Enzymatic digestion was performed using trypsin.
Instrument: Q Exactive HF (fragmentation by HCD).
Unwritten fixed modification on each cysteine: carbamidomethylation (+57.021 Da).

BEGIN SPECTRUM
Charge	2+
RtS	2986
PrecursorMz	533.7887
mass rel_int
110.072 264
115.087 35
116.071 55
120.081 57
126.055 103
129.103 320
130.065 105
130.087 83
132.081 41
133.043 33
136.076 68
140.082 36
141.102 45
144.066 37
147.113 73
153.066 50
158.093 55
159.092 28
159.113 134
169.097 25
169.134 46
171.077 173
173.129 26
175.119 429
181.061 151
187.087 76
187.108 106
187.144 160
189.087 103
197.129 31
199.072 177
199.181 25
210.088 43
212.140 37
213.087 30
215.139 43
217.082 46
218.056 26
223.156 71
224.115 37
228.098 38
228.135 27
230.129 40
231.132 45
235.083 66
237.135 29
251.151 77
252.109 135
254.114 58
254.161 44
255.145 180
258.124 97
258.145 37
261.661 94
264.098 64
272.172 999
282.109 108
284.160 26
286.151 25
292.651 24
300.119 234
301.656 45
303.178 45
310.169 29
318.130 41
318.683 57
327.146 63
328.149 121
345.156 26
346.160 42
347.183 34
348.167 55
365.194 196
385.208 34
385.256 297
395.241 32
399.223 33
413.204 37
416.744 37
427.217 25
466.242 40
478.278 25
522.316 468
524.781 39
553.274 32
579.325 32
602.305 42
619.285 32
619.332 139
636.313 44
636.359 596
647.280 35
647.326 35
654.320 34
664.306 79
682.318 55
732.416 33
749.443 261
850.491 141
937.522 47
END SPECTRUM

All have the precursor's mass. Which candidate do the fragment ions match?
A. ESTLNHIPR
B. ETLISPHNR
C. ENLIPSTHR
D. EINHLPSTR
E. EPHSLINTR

ESTLNHIPR, option A.

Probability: 99%
Peaks accounted for: 175.119 -> y1 | 272.172 -> y2 | 385.256 -> y3 | 522.316 -> y4 | 261.661 -> y4++ | 636.359 -> y5 | 318.683 -> y5++ | 749.443 -> y6 | 850.491 -> y7 | 937.522 -> y8 | 217.082 -> b2 | 318.130 -> b3 | 682.318 -> b6 | 158.093 -> y1-NH3 | 254.161 -> y2-H2O | 255.145 -> y2-NH3 | 619.332 -> y5-NH3 | 310.169 -> y5-NH3++ | 732.416 -> y6-NH3 | 416.744 -> y7-H2O++ | 199.072 -> b2-H2O | 300.119 -> b3-H2O | 413.204 -> b4-H2O | 664.306 -> b6-H2O | 189.087 -> a2 | 654.320 -> a6 | 524.781 -> p-H2O++ | 187.144 -> int. TL-CO | 197.129 -> int. TL-H2O | 215.139 -> int. TL | 223.156 -> int. HI-CO | 224.115 -> int. NH-CO | 228.135 -> int. LN | 251.151 -> int. HI | 252.109 -> int. NH | 365.194 -> int. LNH | 466.242 -> int. TLNH | 478.278 -> int. LNHI | 110.072 -> imm(H)